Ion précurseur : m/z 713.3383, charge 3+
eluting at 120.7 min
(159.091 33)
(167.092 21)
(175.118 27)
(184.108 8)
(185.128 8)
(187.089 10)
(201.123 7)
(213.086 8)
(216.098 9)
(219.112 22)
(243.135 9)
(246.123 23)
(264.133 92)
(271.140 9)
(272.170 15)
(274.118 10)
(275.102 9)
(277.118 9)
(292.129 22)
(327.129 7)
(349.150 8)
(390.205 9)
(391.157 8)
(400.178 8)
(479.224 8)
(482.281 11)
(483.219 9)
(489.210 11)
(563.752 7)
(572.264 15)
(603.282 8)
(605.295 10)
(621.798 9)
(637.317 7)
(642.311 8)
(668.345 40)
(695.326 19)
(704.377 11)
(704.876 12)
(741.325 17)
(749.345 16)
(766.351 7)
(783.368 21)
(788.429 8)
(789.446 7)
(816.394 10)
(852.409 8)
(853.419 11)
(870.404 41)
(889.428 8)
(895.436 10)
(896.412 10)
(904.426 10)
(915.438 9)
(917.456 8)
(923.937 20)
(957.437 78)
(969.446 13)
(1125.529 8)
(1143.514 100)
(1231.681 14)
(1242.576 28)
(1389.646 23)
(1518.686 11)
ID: [Carbamidomethyl]-SFGSALEFVWSSDGEHAVR (confidence 0.65)
Measured neutral mass: 2136.993 Da
Explained peaks:
(159.091 33) [immonium W]
(167.092 21) [none]
(175.118 27) [y1]
(184.108 8) [none]
(185.128 8) [internal-AL]
(187.089 10) [none]
(201.123 7) [none]
(213.086 8) [none]
(216.098 9) [internal-GSA]
(219.112 22) [none]
(243.135 9) [internal-LE]
(246.123 23) [none]
(264.133 92) [a2]
(271.140 9) [none]
(272.170 15) [none]
(274.118 10) [b2-H2O]
(275.102 9) [none]
(277.118 9) [internal-EF]
(292.129 22) [b2]
(327.129 7) [none]
(349.150 8) [b3]
(390.205 9) [none]
(391.157 8) [none]
(400.178 8) [none]
(479.224 8) [y9^2]
(482.281 11) [y4]
(483.219 9) [none]
(489.210 11) [b5-H2O]
(563.752 7) [y10-NH3^2]
(572.264 15) [y10^2]
(603.282 8) [none]
(605.295 10) [none]
(621.798 9) [y11^2]
(637.317 7) [none]
(642.311 8) [none]
(668.345 40) [y6]
(695.326 19) [y12^2]
(704.377 11) [none]
(704.876 12) [none]
(741.325 17) [none]
(749.345 16) [b7]
(766.351 7) [y7-NH3]
(783.368 21) [y7]
(788.429 8) [none]
(789.446 7) [none]
(816.394 10) [y14^2]
(852.409 8) [none]
(853.419 11) [none]
(870.404 41) [y8]
(889.428 8) [none]
(895.436 10) [none]
(896.412 10) [b8]
(904.426 10) [none]
(915.438 9) [none]
(917.456 8) [none]
(923.937 20) [y17^2]
(957.437 78) [y9]
(969.446 13) [none]
(1125.529 8) [none]
(1143.514 100) [y10]
(1231.681 14) [none]
(1242.576 28) [y11]
(1389.646 23) [y12]
(1518.686 11) [y13]

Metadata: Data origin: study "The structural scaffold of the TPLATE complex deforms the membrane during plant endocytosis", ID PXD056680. Species: Arabidopsis thaliana. The sample was digested using trypsin.